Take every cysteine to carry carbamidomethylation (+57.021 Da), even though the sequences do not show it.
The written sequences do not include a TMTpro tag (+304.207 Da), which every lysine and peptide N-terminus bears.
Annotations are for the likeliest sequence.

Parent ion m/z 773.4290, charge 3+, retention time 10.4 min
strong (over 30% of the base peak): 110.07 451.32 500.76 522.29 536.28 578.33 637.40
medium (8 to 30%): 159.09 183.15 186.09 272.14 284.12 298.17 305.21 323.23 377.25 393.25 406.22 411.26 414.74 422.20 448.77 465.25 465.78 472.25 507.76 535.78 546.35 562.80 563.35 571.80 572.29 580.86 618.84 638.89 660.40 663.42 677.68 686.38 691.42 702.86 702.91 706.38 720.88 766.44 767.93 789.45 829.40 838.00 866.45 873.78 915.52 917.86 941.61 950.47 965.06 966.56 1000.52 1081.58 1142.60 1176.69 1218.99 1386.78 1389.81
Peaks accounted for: 451.32 [y1]; 637.40 [y2]; 766.44 [y3]; 966.56 [y5]; 1176.69 [y7]; 465.25 [b1]; 578.33 [b2]; 691.42 [b3]; 414.74 [b4++]; 472.25 [b5++]; 1000.52 [b6]; 500.76 [b6++]; 536.28 [b7++]; 1142.60 [b8]; 571.80 [b8++]; 562.80 [b8-H2O++]; 767.93 [b12-H2O++]; 663.42 [a3]; 298.17 [internal PIS]; 411.26 [internal PISL]; 110.07 [immonium H]; 159.09 [immonium W]; 305.21 [intact tag]
Assignment: CLIHDGAAPISLEWK (high)
Mods: only the fixed ones; Monoisotopic mass: 2317.2750 Da; Share of listed intensity explained: 57%; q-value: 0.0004; Protein match: Basement membrane-specific heparan sulfate proteoglycan core protein (HSPG2, P98160); Residues: 3043-3057; Protein's organism: Homo sapiens; Residues whose order the peaks leave open: P9-I10, S11-L12

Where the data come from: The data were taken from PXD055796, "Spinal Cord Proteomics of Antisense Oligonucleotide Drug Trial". The sample material stems from Homo sapiens. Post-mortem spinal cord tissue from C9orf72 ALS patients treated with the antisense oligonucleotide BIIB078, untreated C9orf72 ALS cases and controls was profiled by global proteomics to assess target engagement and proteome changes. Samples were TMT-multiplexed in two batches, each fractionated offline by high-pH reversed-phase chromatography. The sample: run type: fraction series; material: spinal cord tissue; extract: high-pH reversed-phase peptide fraction; fraction: 05. enzyme=trypsin. Spectra were acquired by HCD fragmentation; the instrument was Orbitrap Astral.